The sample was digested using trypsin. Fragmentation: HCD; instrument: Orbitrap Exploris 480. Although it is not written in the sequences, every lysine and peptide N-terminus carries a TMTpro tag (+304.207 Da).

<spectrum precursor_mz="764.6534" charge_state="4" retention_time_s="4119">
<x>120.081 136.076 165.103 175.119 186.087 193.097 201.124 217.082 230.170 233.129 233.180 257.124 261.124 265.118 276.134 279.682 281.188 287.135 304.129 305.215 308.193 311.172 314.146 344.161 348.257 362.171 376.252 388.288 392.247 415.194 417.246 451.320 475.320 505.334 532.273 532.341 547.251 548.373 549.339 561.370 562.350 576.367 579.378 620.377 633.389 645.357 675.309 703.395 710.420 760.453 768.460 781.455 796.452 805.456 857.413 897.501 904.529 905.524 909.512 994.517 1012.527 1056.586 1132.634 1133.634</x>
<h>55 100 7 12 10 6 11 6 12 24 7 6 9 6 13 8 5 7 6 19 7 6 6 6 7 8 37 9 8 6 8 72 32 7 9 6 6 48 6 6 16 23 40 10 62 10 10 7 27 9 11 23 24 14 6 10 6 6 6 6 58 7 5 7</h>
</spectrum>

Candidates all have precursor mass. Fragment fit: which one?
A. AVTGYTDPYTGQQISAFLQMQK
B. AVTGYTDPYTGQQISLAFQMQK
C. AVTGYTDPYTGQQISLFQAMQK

Candidate C.

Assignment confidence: 99%
Fragment annotation: {"120.081": "Imm-F", "136.076": "Imm-Y", "186.087": "int(GQ)", "201.124": "int(VT)", "217.082": "int(TD)", "233.129": "int(PY-CO)", "257.124": "int(QQ)", "261.124": "int(PY)", "265.118": "int(YT)", "276.134": "int(FQ)", "287.135": "int(TGQ)", "305.215": "cleaved tag", "314.146": "int(GQQ)", "344.161": "int(PYT-H2O)", "348.257": "a1", "362.171": "int(PYT)", "376.252": "b1", "415.194": "int(TGQQ)", "451.320": "y1", "475.320": "b2", "547.251": "int(PYTGQ)", "548.373": "a3", "561.370": "y2-H2O", "562.350": "y2-NH3", "576.367": "b3", "579.378": "y2", "633.389": "b4", "675.309": "int(PYTGQQ)", "710.420": "y3", "768.460": "a5", "781.455": "y4", "796.452": "b5", "897.501": "b6", "909.512": "y5", "994.517": "b7-H2O", "1012.527": "b7", "1056.586": "y6"}